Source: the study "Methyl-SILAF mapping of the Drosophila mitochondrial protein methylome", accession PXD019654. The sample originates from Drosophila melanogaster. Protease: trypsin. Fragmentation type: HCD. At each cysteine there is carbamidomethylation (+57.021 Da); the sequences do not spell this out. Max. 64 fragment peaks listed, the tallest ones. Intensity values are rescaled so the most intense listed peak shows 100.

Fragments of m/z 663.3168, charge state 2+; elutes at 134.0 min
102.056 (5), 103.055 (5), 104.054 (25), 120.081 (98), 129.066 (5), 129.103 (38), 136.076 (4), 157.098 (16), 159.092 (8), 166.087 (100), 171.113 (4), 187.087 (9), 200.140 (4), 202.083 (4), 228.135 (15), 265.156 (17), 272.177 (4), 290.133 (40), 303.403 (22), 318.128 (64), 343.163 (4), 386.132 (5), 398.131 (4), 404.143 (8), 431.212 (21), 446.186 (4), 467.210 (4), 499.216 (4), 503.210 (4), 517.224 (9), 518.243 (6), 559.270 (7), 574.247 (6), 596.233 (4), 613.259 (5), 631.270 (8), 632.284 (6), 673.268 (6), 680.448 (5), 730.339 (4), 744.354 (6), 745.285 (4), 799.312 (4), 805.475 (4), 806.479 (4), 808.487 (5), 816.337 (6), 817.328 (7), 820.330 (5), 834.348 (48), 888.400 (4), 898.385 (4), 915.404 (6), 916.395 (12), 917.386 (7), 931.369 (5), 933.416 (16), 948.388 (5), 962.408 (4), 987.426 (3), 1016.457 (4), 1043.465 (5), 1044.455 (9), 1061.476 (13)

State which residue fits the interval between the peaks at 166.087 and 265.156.
Delta = 99.069; match: valine (V) (residue mass 99.068).

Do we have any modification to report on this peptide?
No reportable modification.

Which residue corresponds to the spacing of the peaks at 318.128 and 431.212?
For a gap of 113.084, the match is leucine or isoleucine (L/I), with residue mass 113.084.

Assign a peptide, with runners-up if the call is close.
MWISNSDVAGVF
Confidence: high, 99%
Alternatives: none in contention

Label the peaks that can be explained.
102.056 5 unassigned
103.055 5 unassigned
104.054 25 imm M
120.081 98 imm F
129.066 5 int AG
129.103 38 int GV-CO
136.076 4 unassigned
157.098 16 int GV
159.092 8 imm W
166.087 100 y1
171.113 4 int VA
187.087 9 unassigned
200.140 4 unassigned
202.083 4 int SN
228.135 15 int VAG
265.156 17 y2
272.177 4 unassigned
290.133 40 a2
303.403 22 unassigned
318.128 64 b2
343.163 4 int DVAG
386.132 5 unassigned
398.131 4 unassigned
404.143 8 int SNSD
431.212 21 b3
446.186 4 unassigned
467.210 4 unassigned
499.216 4 unassigned
503.210 4 unassigned
517.224 9 unassigned
518.243 6 b4
559.270 7 unassigned
574.247 6 unassigned
596.233 4 unassigned
613.259 5 unassigned
631.270 8 unassigned
632.284 6 b5
673.268 6 unassigned
680.448 5 unassigned
730.339 4 unassigned
744.354 6 unassigned
745.285 4 unassigned
799.312 4 unassigned
805.475 4 unassigned
806.479 4 unassigned
808.487 5 unassigned
816.337 6 b7-H2O
817.328 7 b7-NH3
820.330 5 unassigned
834.348 48 b7
888.400 4 unassigned
898.385 4 unassigned
915.404 6 b8-H2O
916.395 12 b8-NH3
917.386 7 unassigned
931.369 5 unassigned
933.416 16 b8
948.388 5 unassigned
962.408 4 unassigned
987.426 3 b9-NH3
1016.457 4 unassigned
1043.465 5 b10-H2O
1044.455 9 b10-NH3
1061.476 13 b10

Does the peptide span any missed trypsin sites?
No site was missed.